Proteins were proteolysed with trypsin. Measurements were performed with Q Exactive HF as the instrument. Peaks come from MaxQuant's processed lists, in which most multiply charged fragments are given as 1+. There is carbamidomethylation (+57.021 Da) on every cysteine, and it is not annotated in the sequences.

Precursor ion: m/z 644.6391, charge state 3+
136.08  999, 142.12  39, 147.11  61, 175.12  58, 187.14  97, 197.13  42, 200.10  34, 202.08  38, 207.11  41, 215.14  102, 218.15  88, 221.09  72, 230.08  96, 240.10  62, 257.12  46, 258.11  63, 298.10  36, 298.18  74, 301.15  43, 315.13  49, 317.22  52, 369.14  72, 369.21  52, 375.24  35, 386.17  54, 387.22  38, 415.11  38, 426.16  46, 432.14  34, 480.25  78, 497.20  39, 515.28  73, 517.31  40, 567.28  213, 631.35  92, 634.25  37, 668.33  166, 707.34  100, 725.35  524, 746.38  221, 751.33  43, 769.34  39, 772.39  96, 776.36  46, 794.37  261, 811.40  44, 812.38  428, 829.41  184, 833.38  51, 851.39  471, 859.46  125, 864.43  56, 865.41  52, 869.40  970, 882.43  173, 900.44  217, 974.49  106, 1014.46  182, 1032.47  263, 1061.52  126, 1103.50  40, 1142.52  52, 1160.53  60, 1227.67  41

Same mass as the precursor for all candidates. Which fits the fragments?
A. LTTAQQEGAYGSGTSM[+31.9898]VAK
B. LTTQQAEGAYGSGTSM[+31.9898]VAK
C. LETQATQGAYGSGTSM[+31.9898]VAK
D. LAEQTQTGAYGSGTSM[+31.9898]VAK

Choice A, LTTAQQEGAYGSGTSM[+31.9898]VAK. b and y ion matches: 18 for A, 16 for B, 15 for C and 15 for D.

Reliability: 0.90
Marked peaks: 136.08 imm Y, 147.11 y1, 187.14 a2, 197.13 b2-H2O, 200.10 int(AQ), 202.08 int(GSG), 215.14 b2, 218.15 y2, 221.09 int(YG), 240.10 int(QE-H2O), 257.12 int(QQ), 258.11 int(QE), 298.18 b3-H2O, 301.15 int(TAQ), 315.13 int(QEG), 317.22 y3, 369.21 b4-H2O, 386.17 int(QQE), 387.22 b4, 480.25 y4, 515.28 b5, 567.28 y5, 668.33 y6, 707.34 y7-H2O, 725.35 y7, 772.39 b7, 794.37 y8-H2O, 811.40 b8-H2O, 812.38 y8, 829.41 b8, 851.39 y9-H2O, 869.40 y9, 882.43 b9-H2O, 900.44 b9, 1014.46 y10-H2O, 1032.47 y10, 1103.50 y11, 1142.52 y12-H2O, 1160.53 y12